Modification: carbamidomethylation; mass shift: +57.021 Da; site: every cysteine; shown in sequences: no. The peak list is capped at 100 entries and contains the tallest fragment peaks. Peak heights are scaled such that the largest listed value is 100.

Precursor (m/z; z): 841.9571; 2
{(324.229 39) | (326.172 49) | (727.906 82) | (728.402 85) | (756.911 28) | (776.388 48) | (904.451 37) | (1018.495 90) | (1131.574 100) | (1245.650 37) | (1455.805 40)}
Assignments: int LPL (324.229); b3 (326.172); y12++ (727.906); y12++ M+1 (728.402); y6 (776.388); y7 (904.451); y8 (1018.495); y9 (1131.574)
Interpretation: DLPLLLNQWANVMR [0.90]
Modified residues: none
Formula: C76H123N21O20S
Calculated monoisotopic mass: 1681.8974 Da
Mass error: +1.3 ppm
Backbone bonds with an ion: 6 of 13
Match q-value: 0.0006
Protein match: Proline--tRNA ligase (proS, Q1CXV1)
Organism: Myxococcus xanthus
Neutral mass: 1681.900 Da

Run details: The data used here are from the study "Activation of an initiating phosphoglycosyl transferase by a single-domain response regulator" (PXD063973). This sample is of Myxococcus xanthus DK 1622 origin. The sample: strain: DK1622 background; material: cells. Protein cleavage by trypsin. The peptide ions were fragmented by HCD; the mass spectrometer was Orbitrap Exploris 480.